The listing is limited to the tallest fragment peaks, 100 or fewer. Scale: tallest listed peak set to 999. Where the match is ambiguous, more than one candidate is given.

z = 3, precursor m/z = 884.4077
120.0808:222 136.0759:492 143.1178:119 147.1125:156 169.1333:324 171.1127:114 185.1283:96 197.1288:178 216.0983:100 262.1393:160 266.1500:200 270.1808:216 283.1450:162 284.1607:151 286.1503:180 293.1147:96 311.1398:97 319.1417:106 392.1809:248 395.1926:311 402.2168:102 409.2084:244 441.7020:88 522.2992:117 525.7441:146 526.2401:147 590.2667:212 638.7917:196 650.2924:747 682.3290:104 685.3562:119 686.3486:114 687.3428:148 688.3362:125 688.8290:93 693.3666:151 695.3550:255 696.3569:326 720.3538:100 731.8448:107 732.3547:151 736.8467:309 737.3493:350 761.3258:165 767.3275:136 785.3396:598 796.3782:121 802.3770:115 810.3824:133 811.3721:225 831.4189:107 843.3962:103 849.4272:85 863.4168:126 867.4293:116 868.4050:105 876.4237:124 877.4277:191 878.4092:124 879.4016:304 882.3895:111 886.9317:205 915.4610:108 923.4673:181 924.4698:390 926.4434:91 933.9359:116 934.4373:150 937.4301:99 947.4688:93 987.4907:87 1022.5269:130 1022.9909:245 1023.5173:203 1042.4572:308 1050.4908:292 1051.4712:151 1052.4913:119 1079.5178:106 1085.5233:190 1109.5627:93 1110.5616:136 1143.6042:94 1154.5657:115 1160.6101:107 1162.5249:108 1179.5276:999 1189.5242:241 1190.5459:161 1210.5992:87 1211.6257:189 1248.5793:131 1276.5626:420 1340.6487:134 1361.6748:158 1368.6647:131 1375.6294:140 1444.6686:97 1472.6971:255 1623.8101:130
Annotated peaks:
1179.5276,b11
650.2924,y5
785.3396,b7
136.0759,Imm-Y
1276.5626,b12
737.3493,y12^2+ iso1
169.1333,int PV-28
395.1926,int EPPA
736.8467,y12^2+
1042.4572,y8
879.4016,y7
1050.4908,b10
1472.6971,y12
1189.5242,y9
120.0808,Imm-F
590.2667,b11^2+
266.1500,int PPA
638.7917,b12^2+
286.1503,b2
197.1288,int PV
761.3258,y6-17
283.1450,int FY-28
284.1607,int PVS
934.4373,y16^2+ iso1
525.7441,b10^2+
1375.6294,b13
767.3275,b7-18
1248.5793,a12
688.3362,b13^2+
878.4092,parent-18^3+
876.4237,y15-18^2+
796.3782,b15-18^2+
933.9359,y16^2+
882.3895,b8
731.8448,b14^2+
319.1417,y2
937.4301,b17^2+
311.1398,int FY
1444.6686,b14-18
441.7020,b8^2+
Assignment: ERPGSEEPPAEPVSFYTQPFSHY, very strong, 99%
Mods: none
Chemical formula: C121H167N29O39
Matched intensity: 52%
Bond coverage: 13 of 22
Species: Homo sapiens
Residues whose order the peaks leave open: E1-R2, P3-E7, P9-A10, P19-S21, H22-Y23

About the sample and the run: Sample organism: Homo sapiens. Sample details: material: FFPE prostate tissue; extract: whole cell protein extract; method: super-SILAC spike-in, SAX fractionation, Q Exactive. Fragment ions were generated by HCD.